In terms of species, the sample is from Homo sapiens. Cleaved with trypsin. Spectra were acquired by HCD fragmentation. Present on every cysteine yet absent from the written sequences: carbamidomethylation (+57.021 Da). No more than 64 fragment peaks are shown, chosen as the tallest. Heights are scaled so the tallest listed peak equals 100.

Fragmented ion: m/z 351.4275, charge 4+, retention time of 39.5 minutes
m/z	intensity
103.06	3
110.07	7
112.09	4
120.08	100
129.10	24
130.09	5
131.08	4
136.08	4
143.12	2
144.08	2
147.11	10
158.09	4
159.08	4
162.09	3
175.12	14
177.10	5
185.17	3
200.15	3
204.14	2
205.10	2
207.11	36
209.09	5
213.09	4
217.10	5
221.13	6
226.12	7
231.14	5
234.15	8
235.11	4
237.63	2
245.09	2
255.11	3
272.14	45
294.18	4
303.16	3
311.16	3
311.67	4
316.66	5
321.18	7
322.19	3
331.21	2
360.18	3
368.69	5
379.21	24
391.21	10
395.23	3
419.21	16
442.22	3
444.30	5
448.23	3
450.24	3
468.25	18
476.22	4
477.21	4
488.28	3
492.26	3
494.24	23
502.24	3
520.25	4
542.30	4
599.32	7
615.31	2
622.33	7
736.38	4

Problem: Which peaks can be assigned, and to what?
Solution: 175.12 y1 +R, 322.19 y2 +F, 379.21 y3 +G, 494.24 y4 +D, 622.33 y5 +K, 311.67 y5²⁺, 736.38 y6 +N, 368.69 y6²⁺, 442.22 y7²⁺ +F, 272.14 b2 +RD, 419.21 b3 +F, 520.25 b4 +T, 158.09 y1-NH3, 476.22 y4-H2O, 477.21 y4-NH3, 303.16 y5-NH3²⁺, 360.18 y6-NH3²⁺, 255.11 b2-NH3, 502.24 b4-H2O, 391.21 a3, 492.26 a4, 177.10 internal GF-CO, 205.10 internal GF, 112.09 Imm-R-NH3, 120.08 Imm-F

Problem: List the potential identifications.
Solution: RDFTFNKDGFR
Posterior probability: 0.99

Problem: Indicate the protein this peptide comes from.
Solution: Lysosomal alpha-glucosidase (GAA, P10253), residues 412 to 422.

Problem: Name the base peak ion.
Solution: It is Imm-F at m/z 120.08: the immonium ion of phenylalanine.

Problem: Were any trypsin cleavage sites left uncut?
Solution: 2 skipped, after R1 and K7.

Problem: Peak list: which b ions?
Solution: b2, b3 and b4.